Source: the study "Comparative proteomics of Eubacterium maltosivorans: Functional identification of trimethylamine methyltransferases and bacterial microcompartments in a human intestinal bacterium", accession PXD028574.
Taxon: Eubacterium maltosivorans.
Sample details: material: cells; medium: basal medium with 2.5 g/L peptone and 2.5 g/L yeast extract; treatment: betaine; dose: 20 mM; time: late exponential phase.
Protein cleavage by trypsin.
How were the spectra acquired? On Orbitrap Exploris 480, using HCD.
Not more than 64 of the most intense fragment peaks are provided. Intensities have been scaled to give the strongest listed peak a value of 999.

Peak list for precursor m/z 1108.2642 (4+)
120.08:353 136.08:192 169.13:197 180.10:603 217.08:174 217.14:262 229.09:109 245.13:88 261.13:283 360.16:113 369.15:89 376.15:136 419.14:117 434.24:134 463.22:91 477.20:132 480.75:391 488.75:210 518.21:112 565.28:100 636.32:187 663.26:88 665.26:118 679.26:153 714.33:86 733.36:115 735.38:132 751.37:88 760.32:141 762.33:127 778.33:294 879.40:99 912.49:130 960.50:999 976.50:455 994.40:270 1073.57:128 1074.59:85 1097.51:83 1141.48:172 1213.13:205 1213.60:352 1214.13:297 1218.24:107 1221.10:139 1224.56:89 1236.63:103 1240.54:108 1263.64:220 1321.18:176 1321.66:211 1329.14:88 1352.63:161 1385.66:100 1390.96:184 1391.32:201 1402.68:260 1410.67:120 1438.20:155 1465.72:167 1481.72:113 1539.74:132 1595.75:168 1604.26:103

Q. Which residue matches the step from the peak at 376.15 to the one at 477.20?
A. With a residue mass of 101.05, threonine (T) matches the gap of 101.05.

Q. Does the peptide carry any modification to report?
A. Yes; oxidation on M2 and propionamide on C36.

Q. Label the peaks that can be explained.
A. 434.24 = y3 +C[Propionamide]LK | 565.28 = y4 +M | 636.32 = y5 +A | 735.38 = y6 +V | 960.50 = y8 +PQ | 480.75 = y8(2+) | 1073.57 = y9 +L | 1236.63 = y10 +Y | 1213.13 = y20(2+) | 1263.64 = y21(2+) +T | 1402.68 = y23(2+) +YD | 1438.20 = y24(2+) +A | 1481.72 = y25(2+) +S | 1595.75 = y27(2+) +NN | 1218.24 = y31(3+) | 261.13 = b2 +LM[Oxidation] | 376.15 = b3 +D | 477.20 = b4 +T | 679.26 = b6 +SD | 778.33 = b7 +V | 994.40 = b9 +TD | 1141.48 = b10 +F | 1240.54 = b11 +V | 1390.96 = b36(3+) | 714.33 = b7-CH4SO | 760.32 = b7-H2O | 217.08 = int. DT | 229.09 = int. NN | 419.14 = int. DTSD | 463.22 = int. VTDF | 120.08 = immonium F | 136.08 = immonium Y

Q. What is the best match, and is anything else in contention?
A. LM[Oxidation]DTSDVTDFVNNSAYDTPDLDKTKEDFYLPQVAMC[Propionamide]LK (prob. 0.85)

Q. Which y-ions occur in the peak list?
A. y3, y4, y5, y6, y8, y9, y10, y20, y21, y23, y24, y25, y27 and y31.

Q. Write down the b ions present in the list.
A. b2, b3, b4, b6, b7, b9, b10, b11 and b36.

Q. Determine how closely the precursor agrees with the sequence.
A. Error in ppm: -1.1 (calculated m/z 1108.2655).